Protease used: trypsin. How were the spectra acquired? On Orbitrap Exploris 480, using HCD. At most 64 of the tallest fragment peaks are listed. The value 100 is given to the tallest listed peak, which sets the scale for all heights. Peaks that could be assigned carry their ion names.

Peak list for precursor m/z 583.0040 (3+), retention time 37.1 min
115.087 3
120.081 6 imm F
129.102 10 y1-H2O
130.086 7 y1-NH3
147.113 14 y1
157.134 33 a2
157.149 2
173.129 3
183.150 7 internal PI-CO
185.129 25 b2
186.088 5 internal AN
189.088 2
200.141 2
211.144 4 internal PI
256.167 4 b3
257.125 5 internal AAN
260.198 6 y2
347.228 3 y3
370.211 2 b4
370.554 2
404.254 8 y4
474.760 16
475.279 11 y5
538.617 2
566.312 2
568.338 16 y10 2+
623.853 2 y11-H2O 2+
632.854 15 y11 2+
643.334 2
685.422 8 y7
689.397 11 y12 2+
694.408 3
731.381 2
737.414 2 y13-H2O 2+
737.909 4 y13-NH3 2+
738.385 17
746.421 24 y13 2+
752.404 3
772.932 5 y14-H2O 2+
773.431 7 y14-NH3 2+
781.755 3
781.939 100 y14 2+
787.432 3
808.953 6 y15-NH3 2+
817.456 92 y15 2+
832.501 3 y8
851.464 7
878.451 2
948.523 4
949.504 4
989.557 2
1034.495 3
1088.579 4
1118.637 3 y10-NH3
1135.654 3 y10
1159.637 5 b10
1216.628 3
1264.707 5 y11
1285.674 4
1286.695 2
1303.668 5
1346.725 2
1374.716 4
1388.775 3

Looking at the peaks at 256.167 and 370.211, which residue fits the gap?
Gap 114.044: asparagine (N), residue mass 114.043.

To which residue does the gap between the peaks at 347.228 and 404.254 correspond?
Peak-to-peak difference 57.026; matches glycine (G), residue mass 57.021.

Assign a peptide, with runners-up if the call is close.
IAANLEFRFPIAGSIK
Chance of being right: 0.99
Also possible: n/a

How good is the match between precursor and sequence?
The calculated m/z is 583.0016, so the error is +4.2 ppm.

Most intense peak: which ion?
The peak at m/z 781.939 is y14 2+: the last 14 residues (ANLEFRFPIAGSIK), charge 2+.

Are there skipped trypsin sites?
1 missed, following R8.

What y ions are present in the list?
y1, y2, y3, y4, y5, y7, y8, y10, y11, y12, y13, y14 and y15.